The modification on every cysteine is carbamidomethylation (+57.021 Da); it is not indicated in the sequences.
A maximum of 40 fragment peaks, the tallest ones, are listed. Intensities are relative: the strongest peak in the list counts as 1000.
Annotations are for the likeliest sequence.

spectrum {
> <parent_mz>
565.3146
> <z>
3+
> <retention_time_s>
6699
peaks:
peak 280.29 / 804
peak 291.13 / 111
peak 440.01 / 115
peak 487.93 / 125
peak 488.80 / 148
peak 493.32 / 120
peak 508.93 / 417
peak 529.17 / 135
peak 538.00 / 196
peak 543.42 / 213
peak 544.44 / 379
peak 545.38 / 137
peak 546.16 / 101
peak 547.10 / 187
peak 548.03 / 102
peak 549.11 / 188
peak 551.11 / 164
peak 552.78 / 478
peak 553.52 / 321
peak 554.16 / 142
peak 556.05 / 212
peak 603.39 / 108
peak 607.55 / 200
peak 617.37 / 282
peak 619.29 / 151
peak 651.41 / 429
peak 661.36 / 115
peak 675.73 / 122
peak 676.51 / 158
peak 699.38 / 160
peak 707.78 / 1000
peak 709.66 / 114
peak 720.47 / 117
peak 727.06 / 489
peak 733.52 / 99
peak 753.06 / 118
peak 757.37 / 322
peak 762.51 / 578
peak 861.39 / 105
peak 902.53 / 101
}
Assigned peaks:
707.78 → b13++
280.29 → y2+
651.41 → b12++
544.44 → b10++
757.37 → b14++
607.55 → y5+
487.93 → b9++
720.47 → y6+
661.36 → b6+
861.39 → b8+
Peptide matches: {"SCQTALAEILDVLVR[+6.0201]": 0.90}
Mods: a heavy SILAC label on R15
Elemental formula: C66[13C]6H126N20O24S
Monoisotopic mass: 1692.9176 Da
Protein match: Isoleucine--tRNA ligase, mitochondrial (Iars2, Q8BIJ6)
Organism: Mus musculus
Observed mass: 1692.922 Da

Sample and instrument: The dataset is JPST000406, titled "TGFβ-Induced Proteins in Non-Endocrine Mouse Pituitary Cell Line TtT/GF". Origin (species): Mus musculus. The sample: strain: TtT/GF; material: cultured cells; silac mix: vehicle (light) and TGFβ (heavy); fraction: fraction 4. The protein sample was treated with trypsin for digestion. Acquisition was done on LTQ Orbitrap. MS2 resolution: low (0.5 m/z tolerance).